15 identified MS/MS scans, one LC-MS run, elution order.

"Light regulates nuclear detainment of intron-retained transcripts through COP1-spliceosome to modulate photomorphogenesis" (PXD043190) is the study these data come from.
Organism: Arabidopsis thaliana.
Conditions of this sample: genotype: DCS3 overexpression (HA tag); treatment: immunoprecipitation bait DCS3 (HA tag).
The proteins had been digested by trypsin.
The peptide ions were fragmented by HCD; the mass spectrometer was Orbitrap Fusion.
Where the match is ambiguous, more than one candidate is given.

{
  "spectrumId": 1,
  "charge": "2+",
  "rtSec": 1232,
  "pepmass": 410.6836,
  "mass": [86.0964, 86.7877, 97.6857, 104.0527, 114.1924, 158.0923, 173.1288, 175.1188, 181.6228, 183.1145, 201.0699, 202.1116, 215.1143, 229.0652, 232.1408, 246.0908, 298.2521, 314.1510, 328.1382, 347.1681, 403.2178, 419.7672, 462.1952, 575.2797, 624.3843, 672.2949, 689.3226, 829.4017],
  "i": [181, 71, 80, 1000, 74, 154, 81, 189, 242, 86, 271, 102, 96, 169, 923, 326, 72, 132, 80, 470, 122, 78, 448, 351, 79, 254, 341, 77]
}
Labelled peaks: {"175.1188": "y1 +R", "232.1408": "y2 +G", "347.1681": "y3 +D", "462.1952": "y4 +D", "575.2797": "y5 +I", "689.3226": "y6 +N", "246.0908": "b2 +MN", "158.0923": "y1-NH3", "215.1143": "y2-NH3", "672.2949": "y6-NH3", "229.0652": "b2-NH3", "86.0964": "imm. L/I", "104.0527": "imm. M"}
Candidate: MNIDDGR, probability 0.99
Calculated mass: 819.3545 Da; Mass error: -2.3 ppm

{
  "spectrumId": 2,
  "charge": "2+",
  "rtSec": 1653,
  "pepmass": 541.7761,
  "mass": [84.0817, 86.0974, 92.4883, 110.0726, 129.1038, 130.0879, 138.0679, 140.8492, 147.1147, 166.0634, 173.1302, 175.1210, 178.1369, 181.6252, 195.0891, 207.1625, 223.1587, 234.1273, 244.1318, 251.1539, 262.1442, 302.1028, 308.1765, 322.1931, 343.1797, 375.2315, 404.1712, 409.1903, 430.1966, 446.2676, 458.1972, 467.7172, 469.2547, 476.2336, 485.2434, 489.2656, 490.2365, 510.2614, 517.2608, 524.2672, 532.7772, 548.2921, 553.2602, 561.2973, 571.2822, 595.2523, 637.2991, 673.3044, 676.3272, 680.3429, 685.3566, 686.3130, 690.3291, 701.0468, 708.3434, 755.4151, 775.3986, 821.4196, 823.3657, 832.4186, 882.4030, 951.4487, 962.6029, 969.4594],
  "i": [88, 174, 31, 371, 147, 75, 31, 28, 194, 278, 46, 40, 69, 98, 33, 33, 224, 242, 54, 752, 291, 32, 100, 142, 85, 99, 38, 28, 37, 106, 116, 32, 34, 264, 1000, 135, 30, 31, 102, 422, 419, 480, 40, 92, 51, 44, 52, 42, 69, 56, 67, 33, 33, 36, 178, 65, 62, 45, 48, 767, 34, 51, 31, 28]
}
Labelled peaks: {"147.1147": "y1 +K", "262.1442": "y2 +D", "375.2315": "y3 +I", "446.2676": "y4 +A", "561.2973": "y5 +D", "676.3272": "y6 +D", "775.3986": "y7 +V", "832.4186": "y8 +G", "485.2434": "y9++ +H", "251.1539": "b2 +LH", "308.1765": "b3 +G", "637.2991": "b6 +VDD", "708.3434": "b7 +A", "129.1038": "y1-H2O", "130.0879": "y1-NH3", "244.1318": "y2-H2O", "476.2336": "y9-H2O++", "690.3291": "b7-H2O", "223.1587": "a2", "680.3429": "a7", "532.7772": "parent-H2O++", "195.0891": "int. HG", "302.1028": "int. DDA", "409.1903": "int. HGVD", "84.0817": "imm. K-NH3", "86.0974": "imm. L/I", "110.0726": "imm. H"}
Candidate: LHGVDDAIDK, probability 0.99
Calculated mass: 1081.5404 Da; Mass error: -2.5 ppm

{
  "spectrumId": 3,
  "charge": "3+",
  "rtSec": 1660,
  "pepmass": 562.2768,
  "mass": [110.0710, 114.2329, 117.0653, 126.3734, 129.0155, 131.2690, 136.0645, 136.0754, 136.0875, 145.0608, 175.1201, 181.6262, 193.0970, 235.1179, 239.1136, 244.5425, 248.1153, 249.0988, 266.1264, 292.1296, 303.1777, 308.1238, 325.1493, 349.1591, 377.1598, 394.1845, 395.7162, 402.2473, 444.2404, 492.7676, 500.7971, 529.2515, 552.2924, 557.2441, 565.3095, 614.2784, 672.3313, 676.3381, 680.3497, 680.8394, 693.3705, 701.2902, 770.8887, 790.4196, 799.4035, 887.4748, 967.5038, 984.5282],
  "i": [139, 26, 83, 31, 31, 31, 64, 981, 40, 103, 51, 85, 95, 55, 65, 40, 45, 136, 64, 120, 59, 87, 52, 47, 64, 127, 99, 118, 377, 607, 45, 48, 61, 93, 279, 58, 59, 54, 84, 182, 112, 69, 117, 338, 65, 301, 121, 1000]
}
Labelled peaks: {"175.1201": "y1 +R", "303.1777": "y2 +Q", "402.2473": "y3 +V", "565.3095": "y4 +Y", "693.3705": "y5 +Q", "790.4196": "y6 +P", "395.7162": "y6++", "887.4748": "y7 +P", "444.2404": "y7++", "984.5282": "y8 +P", "492.7676": "y8++", "770.8887": "y12++", "799.4035": "y13++ +G", "145.0608": "b2 +SG", "308.1238": "b3 +Y", "676.3381": "y5-NH3", "967.5038": "y8-NH3", "680.8394": "y11-NH3++", "117.0653": "a2", "235.1179": "int. HP", "266.1264": "int. QH", "292.1296": "int. YQ", "394.1845": "int. QQH", "557.2441": "int. YQQH", "110.0710": "imm. H", "136.0754": "imm. Y"}
Candidate: SGYQQHPPPQYVQR, probability 0.99
Calculated mass: 1683.8118 Da; Mass error: -1.9 ppm

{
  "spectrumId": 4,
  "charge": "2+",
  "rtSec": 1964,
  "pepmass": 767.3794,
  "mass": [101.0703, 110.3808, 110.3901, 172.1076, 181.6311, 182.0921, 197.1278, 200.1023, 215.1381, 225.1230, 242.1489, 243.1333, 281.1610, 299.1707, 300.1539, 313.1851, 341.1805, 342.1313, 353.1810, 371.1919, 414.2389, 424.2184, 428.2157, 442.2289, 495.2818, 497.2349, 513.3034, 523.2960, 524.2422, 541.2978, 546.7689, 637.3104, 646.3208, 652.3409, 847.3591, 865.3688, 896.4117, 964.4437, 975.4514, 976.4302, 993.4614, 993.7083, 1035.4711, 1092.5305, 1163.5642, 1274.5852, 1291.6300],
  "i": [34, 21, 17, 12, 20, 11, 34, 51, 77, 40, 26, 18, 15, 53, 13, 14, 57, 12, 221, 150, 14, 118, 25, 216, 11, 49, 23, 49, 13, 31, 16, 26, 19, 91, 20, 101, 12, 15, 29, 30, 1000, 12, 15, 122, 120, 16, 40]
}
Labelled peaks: {"523.2960": "y4", "652.3409": "y5 +E", "896.4117": "y7 +ED", "993.4614": "y8 +P", "497.2349": "y8++", "1092.5305": "y9 +V", "546.7689": "y9++", "1163.5642": "y10 +A", "1291.6300": "y11 +Q", "646.3208": "y11++", "243.1333": "b2 +EI", "371.1919": "b3 +Q", "442.2289": "b4 +A", "541.2978": "b5 +V", "975.4514": "y8-H2O", "976.4302": "y8-NH3", "637.3104": "y11-H2O++", "225.1230": "b2-H2O", "353.1810": "b3-H2O", "424.2184": "b4-H2O", "215.1381": "a2", "513.3034": "a5", "172.1076": "int. QA-CO", "197.1278": "int. VP", "200.1023": "int. QA", "242.1489": "int. IQ", "299.1707": "int. QAV", "313.1851": "int. IQA", "342.1313": "int. PED", "101.0703": "imm. Q"}
Candidate: EIQAVPEDEGYRK, probability 0.99
Calculated mass: 1532.7471 Da; Mass error: -1.8 ppm

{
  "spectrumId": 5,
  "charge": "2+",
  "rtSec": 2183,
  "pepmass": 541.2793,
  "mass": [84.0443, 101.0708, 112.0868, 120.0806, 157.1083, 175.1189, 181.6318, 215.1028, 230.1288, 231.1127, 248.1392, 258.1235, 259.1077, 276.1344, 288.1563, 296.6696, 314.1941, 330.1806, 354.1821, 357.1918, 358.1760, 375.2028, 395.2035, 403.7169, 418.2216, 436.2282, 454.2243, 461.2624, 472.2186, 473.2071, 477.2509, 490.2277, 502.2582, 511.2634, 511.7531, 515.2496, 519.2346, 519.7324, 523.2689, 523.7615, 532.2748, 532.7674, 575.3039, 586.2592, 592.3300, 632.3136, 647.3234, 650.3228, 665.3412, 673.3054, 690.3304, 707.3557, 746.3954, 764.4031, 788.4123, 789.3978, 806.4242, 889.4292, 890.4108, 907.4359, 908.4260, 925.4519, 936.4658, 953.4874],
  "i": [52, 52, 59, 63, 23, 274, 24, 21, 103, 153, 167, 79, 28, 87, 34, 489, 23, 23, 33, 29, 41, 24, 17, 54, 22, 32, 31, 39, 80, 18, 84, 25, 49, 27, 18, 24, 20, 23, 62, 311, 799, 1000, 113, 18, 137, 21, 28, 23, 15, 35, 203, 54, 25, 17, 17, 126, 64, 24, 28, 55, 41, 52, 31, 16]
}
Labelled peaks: {"175.1189": "y1 +R", "592.3300": "y4 +NFR", "296.6696": "y4++", "707.3557": "y5 +D", "354.1821": "y5++", "806.4242": "y6 +V", "403.7169": "y6++", "953.4874": "y7 +F", "477.2509": "y7++", "276.1344": "b2 +QF", "375.2028": "b3 +V", "490.2277": "b4 +D", "907.4359": "b7 +NFR", "454.2243": "b7++", "157.1083": "y1-H2O", "314.1941": "y2-NH3", "461.2624": "y3-NH3", "575.3039": "y4-NH3", "288.1563": "y4-NH3++", "690.3304": "y5-NH3", "788.4123": "y6-H2O", "789.3978": "y6-NH3", "395.2035": "y6-NH3++", "936.4658": "y7-NH3", "258.1235": "b2-H2O", "259.1077": "b2-NH3", "357.1918": "b3-H2O", "358.1760": "b3-NH3", "472.2186": "b4-H2O", "473.2071": "b4-NH3", "586.2592": "b5-H2O", "889.4292": "b7-H2O", "890.4108": "b7-NH3", "101.0708": "a1", "248.1392": "a2", "532.2748": "parent-H2O++", "532.7674": "parent-NH3++", "215.1028": "int. VD", "418.2216": "int. NFR", "84.0443": "imm. Q-NH3", "112.0868": "imm. R-NH3", "120.0806": "imm. F"}
Candidate: QFVDNFRR, probability 0.99
Calculated mass: 1080.5465 Da; Mass error: -2.2 ppm

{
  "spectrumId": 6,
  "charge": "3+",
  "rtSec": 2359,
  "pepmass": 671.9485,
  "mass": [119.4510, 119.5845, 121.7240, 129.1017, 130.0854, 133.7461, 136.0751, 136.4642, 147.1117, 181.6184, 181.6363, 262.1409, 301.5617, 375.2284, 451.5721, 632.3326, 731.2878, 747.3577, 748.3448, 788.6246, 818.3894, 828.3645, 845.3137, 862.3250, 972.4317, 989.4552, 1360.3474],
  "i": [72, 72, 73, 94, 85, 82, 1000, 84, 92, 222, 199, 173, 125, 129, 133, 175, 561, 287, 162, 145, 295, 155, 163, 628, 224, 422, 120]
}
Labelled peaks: {"147.1117": "y1 +K", "262.1409": "y2 +D", "375.2284": "y3 +L", "632.3326": "y5 +EQ", "747.3577": "y6 +D", "818.3894": "y7 +A", "989.4552": "y9 +GN", "731.2878": "b6", "862.3250": "b7 +M", "129.1017": "y1-H2O", "130.0854": "y1-NH3", "972.4317": "y9-NH3", "845.3137": "b7-NH3", "136.0751": "imm. Y"}
Candidate: KDNDEEMYGNADEQLDK, probability 0.99
Calculated mass: 2012.8269 Da; Mass error: -1.6 ppm

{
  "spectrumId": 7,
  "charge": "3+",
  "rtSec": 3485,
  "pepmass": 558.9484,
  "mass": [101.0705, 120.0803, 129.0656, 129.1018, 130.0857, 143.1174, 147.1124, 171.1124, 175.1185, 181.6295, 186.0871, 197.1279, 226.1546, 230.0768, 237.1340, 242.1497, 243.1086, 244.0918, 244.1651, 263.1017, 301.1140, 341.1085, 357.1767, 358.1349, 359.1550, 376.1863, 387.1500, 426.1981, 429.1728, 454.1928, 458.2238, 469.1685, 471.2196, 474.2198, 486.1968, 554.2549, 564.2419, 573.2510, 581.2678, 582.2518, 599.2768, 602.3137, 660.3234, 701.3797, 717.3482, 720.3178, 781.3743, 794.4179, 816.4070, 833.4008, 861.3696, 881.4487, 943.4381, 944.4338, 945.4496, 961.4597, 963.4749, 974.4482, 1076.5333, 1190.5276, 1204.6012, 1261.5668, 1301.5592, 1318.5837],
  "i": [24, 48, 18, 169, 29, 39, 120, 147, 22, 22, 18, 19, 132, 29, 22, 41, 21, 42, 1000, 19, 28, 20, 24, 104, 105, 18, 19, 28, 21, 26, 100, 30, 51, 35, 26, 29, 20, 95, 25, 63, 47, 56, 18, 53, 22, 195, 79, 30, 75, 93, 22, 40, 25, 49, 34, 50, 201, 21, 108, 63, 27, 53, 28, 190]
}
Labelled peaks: {"147.1124": "y1 +K", "244.1651": "y2 +P", "474.2198": "y4 +DD", "602.3137": "y5 +K", "701.3797": "y6 +V", "816.4070": "y7 +D", "963.4749": "y8 +F", "660.3234": "y11++ +DQI", "717.3482": "y12++ +N", "781.3743": "y14++ +GA", "171.1124": "b2 +IG", "242.1497": "b3 +A", "471.2196": "b5 +ND", "599.2768": "b6 +Q", "974.4482": "b9 +IFD", "129.1018": "y1-H2O", "130.0857": "y1-NH3", "226.1546": "y2-H2O", "454.1928": "b5-NH3", "581.2678": "b6-H2O", "582.2518": "b6-NH3", "143.1174": "a2", "129.0656": "int. GA", "186.0871": "int. AN", "230.0768": "int. ND", "243.1086": "int. GAN", "244.0918": "int. DQ", "263.1017": "int. FD", "301.1140": "int. AND", "357.1767": "int. DQI", "358.1349": "int. NDQ", "359.1550": "int. KDD", "376.1863": "int. IFD", "429.1728": "int. ANDQ", "458.2238": "int. DVKD", "101.0705": "imm. Q", "120.0803": "imm. F"}
Candidate: IGANDQIFDVKDDPK, probability 0.99
Calculated mass: 1673.8261 Da; Mass error: -1.6 ppm

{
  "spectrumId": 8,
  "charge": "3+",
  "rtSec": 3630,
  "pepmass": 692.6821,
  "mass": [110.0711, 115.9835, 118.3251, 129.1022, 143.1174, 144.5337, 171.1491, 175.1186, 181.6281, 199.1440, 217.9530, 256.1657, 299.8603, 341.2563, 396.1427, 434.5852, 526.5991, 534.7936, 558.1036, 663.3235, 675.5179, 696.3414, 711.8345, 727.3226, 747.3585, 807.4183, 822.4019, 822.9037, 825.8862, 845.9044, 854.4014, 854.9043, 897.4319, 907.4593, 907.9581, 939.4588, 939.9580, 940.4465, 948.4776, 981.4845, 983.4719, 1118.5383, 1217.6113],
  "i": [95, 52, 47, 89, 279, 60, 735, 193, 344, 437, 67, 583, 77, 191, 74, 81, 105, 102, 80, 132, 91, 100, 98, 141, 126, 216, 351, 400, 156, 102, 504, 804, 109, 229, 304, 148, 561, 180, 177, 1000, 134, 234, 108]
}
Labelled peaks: {"175.1186": "y1 +R", "696.3414": "y6", "981.4845": "y9 +PST", "1118.5383": "y10 +H", "1217.6113": "y11 +V", "825.8862": "y16++", "854.4014": "y17++ +G", "939.4588": "y19++ +GI", "199.1440": "b2 +VV", "256.1657": "b3 +G", "822.4019": "y17-CH4SO++", "907.4593": "y19-CH4SO++", "171.1491": "a2", "110.0711": "imm. H", "822.9037": "y17-CH4SO++ isotope", "854.9043": "y17++ isotope", "907.9581": "y19-CH4SO++ isotope"}
Candidate: VVGIGGTAGM(+15.99)VHPSTGYMVAR, probability 0.90
Calculated mass: 2075.0292 Da; Mass error: -2.3 ppm

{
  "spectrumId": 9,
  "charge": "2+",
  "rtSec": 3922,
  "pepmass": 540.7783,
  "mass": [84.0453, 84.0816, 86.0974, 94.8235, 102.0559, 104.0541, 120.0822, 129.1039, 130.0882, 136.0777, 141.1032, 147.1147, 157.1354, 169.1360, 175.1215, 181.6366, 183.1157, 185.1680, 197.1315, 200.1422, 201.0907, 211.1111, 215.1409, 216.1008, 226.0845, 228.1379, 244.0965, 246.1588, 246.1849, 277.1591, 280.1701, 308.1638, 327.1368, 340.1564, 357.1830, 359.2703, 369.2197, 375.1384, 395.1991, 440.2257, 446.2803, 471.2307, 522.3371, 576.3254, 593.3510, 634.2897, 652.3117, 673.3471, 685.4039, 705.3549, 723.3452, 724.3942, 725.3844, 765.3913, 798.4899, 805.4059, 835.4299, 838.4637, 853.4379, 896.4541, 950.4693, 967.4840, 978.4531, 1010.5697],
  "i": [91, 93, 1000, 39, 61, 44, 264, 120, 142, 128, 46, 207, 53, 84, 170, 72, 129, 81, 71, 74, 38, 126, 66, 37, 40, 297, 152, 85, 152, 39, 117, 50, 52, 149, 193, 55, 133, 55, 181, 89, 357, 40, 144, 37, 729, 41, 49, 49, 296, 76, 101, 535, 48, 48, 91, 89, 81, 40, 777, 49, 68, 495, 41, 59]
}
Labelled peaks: {"175.1215": "y1 +R", "246.1588": "y2 +A", "446.2803": "y4 +SI", "593.3510": "y5 +F", "724.3942": "y6 +M", "853.4379": "y7 +E", "967.4840": "y8 +N", "228.1379": "b2 +IN", "357.1830": "b3 +E", "576.3254": "y5-NH3", "211.1111": "b2-NH3", "340.1564": "b3-NH3", "200.1422": "a2", "216.1008": "int. NE-CO", "226.0845": "int. NE-H2O", "244.0965": "int. NE", "375.1384": "int. NEM", "84.0453": "imm. E-H2O", "86.0974": "imm. L/I", "102.0559": "imm. E", "104.0541": "imm. M", "120.0822": "imm. F"}
Candidate: INEMFSIAR, probability 0.99
Calculated mass: 1079.5434 Da; Mass error: -1.2 ppm

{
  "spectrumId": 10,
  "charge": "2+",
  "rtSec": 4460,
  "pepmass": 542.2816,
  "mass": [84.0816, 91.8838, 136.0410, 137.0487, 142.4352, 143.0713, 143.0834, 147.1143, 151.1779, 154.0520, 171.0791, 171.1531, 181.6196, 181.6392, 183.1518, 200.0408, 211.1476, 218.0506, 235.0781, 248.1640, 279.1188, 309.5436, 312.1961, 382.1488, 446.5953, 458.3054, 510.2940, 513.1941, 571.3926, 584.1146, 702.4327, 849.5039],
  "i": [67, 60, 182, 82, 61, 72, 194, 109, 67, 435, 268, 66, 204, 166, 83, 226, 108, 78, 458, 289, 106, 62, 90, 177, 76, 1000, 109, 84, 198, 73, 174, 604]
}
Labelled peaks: {"147.1143": "y1 +K", "248.1640": "y2 +T", "458.3054": "y4 +PI", "571.3926": "y5 +I", "702.4327": "y6 +M", "849.5039": "y7 +F", "235.0781": "b2 +SM(+15.99)", "382.1488": "b3 +F", "513.1941": "b4 +M", "171.0791": "b2-CH4SO", "510.2940": "parent-CH4SO++", "183.1518": "int. IP-CO", "211.1476": "int. IP", "279.1188": "int. FM", "312.1961": "int. PIT", "84.0816": "imm. K-NH3"}
Candidate: SM(+15.99)FMIPITK, probability 0.99
Calculated mass: 1082.5504 Da; Mass error: -1.6 ppm

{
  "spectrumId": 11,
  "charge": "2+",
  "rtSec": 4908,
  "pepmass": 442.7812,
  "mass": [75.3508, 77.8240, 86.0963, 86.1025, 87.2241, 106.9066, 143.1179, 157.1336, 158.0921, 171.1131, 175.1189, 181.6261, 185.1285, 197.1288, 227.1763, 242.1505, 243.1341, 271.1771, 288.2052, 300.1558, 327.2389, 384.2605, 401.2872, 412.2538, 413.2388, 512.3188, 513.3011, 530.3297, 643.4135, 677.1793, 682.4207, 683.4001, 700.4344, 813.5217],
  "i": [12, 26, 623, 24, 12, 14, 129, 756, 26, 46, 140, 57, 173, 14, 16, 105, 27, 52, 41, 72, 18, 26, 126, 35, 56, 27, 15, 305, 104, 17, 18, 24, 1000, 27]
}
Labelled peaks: {"175.1189": "y1 +R", "288.2052": "y2 +L", "401.2872": "y3 +L", "530.3297": "y4 +E", "700.4344": "y6 +VA", "813.5217": "y7 +L", "185.1285": "b2 +AL", "158.0921": "y1-NH3", "271.1771": "y2-NH3", "384.2605": "y3-NH3", "512.3188": "y4-H2O", "513.3011": "y4-NH3", "682.4207": "y6-H2O", "157.1336": "a2", "143.1179": "int. VA-CO", "171.1131": "int. VA", "227.1763": "int. LL", "243.1341": "int. EL", "300.1558": "int. VAE", "413.2388": "int. LVAE", "86.0963": "imm. L/I"}
Candidate: ALVAELLR, probability 0.99
Calculated mass: 883.5491 Da; Mass error: -1.4 ppm

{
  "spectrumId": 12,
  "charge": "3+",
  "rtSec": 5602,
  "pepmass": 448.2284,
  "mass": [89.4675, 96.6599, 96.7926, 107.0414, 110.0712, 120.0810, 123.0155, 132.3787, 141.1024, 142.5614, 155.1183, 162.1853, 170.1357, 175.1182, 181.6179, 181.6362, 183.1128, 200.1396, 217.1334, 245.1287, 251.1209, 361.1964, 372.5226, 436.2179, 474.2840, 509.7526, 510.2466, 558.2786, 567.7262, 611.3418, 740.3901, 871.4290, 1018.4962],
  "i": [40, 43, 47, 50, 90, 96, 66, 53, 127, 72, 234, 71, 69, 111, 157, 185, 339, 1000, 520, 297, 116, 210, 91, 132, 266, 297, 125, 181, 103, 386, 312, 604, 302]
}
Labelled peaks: {"175.1182": "y1 +R", "361.1964": "y2 +W", "474.2840": "y3 +L", "611.3418": "y4 +H", "740.3901": "y5 +E", "871.4290": "y6 +M", "436.2179": "y6++", "1018.4962": "y7 +F", "509.7526": "y7++", "558.2786": "y8++ +P", "372.5226": "y8+++", "200.1396": "a2", "217.1334": "int. PF-CO", "245.1287": "int. PF", "110.0712": "imm. H", "120.0810": "imm. F"}
Candidate: NLPFMEHLWR, probability 0.99
Calculated mass: 1341.6652 Da; Mass error: -1.4 ppm

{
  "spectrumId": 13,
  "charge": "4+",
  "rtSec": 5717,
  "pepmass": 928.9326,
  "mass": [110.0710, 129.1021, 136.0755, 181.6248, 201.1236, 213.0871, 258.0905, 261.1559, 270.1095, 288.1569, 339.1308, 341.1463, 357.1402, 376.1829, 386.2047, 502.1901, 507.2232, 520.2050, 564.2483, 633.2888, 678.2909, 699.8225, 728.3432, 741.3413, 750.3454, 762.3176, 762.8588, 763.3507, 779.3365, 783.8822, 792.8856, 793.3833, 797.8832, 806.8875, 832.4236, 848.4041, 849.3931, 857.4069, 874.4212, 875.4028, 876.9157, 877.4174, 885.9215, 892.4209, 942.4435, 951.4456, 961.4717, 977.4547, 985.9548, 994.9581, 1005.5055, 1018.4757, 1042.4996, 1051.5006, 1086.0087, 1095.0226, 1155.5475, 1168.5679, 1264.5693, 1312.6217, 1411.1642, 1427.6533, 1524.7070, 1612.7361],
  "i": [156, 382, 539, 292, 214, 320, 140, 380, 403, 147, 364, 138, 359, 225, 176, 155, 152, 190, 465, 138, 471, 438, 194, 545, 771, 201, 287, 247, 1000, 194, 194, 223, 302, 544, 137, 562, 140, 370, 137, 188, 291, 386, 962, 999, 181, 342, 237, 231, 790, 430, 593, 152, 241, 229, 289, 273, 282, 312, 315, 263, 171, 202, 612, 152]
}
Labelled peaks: {"261.1559": "y2 +NK", "376.1829": "y3 +D", "507.2232": "y4 +M", "564.2483": "y5 +G", "678.2909": "y6 +N", "779.3365": "y7 +T", "892.4209": "y8 +L", "1005.5055": "y9 +L", "1168.5679": "y10 +Y", "1312.6217": "y12 +GS", "1427.6533": "y13 +D", "1524.7070": "y14 +P", "762.8588": "y14++", "386.2047": "b4", "832.4236": "b8", "961.4717": "b9 +E", "1155.5475": "b11 +GH", "699.8225": "b13++ +QD", "750.3454": "b14++ +T", "806.8875": "b15++ +I", "857.4069": "b16++ +T", "885.9215": "b17++ +G", "951.4456": "b18++ +M", "994.9581": "b19++ +S", "1051.5006": "b20++ +L", "1095.0226": "b21++ +S", "1411.1642": "b27++", "129.1021": "y1-H2O", "762.3176": "y7-NH3", "874.4212": "y8-H2O", "875.4028": "y8-NH3", "741.3413": "b14-H2O++", "797.8832": "b15-H2O++", "848.4041": "b16-H2O++", "876.9157": "b17-H2O++", "877.4174": "b17-NH3++", "942.4435": "b18-H2O++", "985.9548": "b19-H2O++", "1042.4996": "b20-H2O++", "1086.0087": "b21-H2O++", "1264.5693": "b25-NH3++", "201.1236": "int. SL", "213.0871": "int. PD", "270.1095": "int. PDG", "288.1569": "int. SLS", "357.1402": "int. SPDG", "520.2050": "int. PDGSY", "633.2888": "int. PDGSYL", "110.0710": "imm. H", "136.0755": "imm. Y"}
Candidate: KGEATMTLEGHQDTITGMSLSPDGSYLLTNGMDNK, probability 0.99
Calculated mass: 3711.7066 Da; Mass error: -1.4 ppm

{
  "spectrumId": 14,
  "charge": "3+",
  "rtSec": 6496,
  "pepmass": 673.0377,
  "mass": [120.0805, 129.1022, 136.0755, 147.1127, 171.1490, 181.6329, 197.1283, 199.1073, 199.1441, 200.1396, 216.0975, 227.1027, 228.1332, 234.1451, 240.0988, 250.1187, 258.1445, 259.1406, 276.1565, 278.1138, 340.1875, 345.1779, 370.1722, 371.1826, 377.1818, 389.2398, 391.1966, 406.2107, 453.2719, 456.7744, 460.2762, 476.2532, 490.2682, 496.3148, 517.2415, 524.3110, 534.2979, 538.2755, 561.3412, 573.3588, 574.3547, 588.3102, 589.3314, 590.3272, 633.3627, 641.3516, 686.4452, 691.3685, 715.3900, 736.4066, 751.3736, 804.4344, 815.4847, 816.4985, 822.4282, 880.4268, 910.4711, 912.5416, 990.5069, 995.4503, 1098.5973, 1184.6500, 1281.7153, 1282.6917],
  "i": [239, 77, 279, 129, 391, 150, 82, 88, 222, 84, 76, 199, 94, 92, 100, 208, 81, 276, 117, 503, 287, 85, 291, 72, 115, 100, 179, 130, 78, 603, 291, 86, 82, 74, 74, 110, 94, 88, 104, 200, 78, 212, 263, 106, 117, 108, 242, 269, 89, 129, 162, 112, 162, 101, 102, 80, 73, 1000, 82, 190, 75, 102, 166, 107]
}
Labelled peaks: {"147.1127": "y1 +K", "276.1565": "y2 +E", "389.2398": "y3 +L", "460.2762": "y4 +A", "573.3588": "y5 +I", "686.4452": "y6 +L", "815.4847": "y7 +E", "912.5416": "y8 +P", "456.7744": "y8++", "1184.6500": "y11 +SGQ", "1281.7153": "y12 +P", "641.3516": "y12++", "199.1441": "b2 +VV", "476.2532": "b4 +YN", "589.3314": "b5 +I", "736.4066": "b6 +F", "129.1022": "y1-H2O", "258.1445": "y2-H2O", "171.1490": "a2", "561.3412": "a5", "199.1073": "int. PE-CO", "200.1396": "int. NI-CO", "227.1027": "int. PE", "228.1332": "int. NI", "250.1187": "int. YN-CO", "278.1138": "int. YN", "340.1875": "int. PEL", "370.1722": "int. PSGQ", "377.1818": "int. VYN", "391.1966": "int. YNI", "453.2719": "int. PELI", "490.2682": "int. VYNI", "524.3110": "int. PELIA", "120.0805": "imm. F", "136.0755": "imm. Y"}
Candidate: VVYNIFPSGQPELIALEK, probability 0.99
Calculated mass: 2016.0932 Da; Mass error: -0.9 ppm

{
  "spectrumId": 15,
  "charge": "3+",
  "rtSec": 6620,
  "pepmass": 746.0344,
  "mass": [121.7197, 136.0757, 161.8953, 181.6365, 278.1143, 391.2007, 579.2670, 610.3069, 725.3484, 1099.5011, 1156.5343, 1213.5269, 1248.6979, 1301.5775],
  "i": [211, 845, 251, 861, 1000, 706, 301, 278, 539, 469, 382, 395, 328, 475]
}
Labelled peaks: {"725.3484": "y6", "1099.5011": "y9 +PYN", "1156.5343": "y10 +G", "1213.5269": "y11 +G", "278.1143": "b2 +YN", "391.2007": "b3 +L", "136.0757": "imm. Y"}
Candidate: YNLLFALTSGGPYNYEGTQK, probability 0.90
Calculated mass: 2235.0848 Da; Mass error: -1.5 ppm